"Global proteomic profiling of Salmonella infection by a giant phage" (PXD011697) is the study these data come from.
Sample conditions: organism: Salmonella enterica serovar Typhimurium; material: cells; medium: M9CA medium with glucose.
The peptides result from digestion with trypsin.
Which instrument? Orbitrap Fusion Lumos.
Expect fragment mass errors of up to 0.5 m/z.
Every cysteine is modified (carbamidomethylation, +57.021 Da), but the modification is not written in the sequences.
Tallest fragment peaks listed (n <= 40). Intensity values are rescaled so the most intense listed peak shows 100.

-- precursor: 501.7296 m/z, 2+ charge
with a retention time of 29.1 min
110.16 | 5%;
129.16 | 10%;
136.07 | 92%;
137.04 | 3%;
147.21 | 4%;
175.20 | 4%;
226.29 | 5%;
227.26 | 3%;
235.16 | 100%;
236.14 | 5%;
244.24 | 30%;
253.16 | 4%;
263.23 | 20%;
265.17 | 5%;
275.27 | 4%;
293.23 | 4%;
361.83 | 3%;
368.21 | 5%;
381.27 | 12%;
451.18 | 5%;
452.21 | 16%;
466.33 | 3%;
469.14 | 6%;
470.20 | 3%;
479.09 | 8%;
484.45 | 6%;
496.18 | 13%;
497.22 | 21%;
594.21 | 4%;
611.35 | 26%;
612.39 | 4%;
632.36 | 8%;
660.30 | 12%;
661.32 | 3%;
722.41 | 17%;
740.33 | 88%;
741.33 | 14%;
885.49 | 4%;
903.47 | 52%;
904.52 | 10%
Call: VYEDDHPK - 99%
PTMs: none | Molecular formula: C44H63N11O16 | Calculated monoisotopic mass: 1001.4454 Da | Precursor error: -0.8 ppm | Share of listed intensity explained: 79% | Cleavages seen: 7 of 7 | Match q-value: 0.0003 | Neutral mass: 1001.445 Da
Annotation: 147.21 -> y1, 244.24 -> y2, 381.27 -> y3, 496.18 -> y4, 611.35 -> y5, 740.33 -> y6, 903.47 -> y7, 452.21 -> y7²⁺, 263.23 -> b2, 129.16 -> y1-H2O, 226.29 -> y2-H2O, 722.41 -> y6-H2O, 885.49 -> y7-H2O, 235.16 -> a2, 110.16 -> immonium H, 136.07 -> immonium Y, 612.39 -> y5+i, 904.52 -> y7+i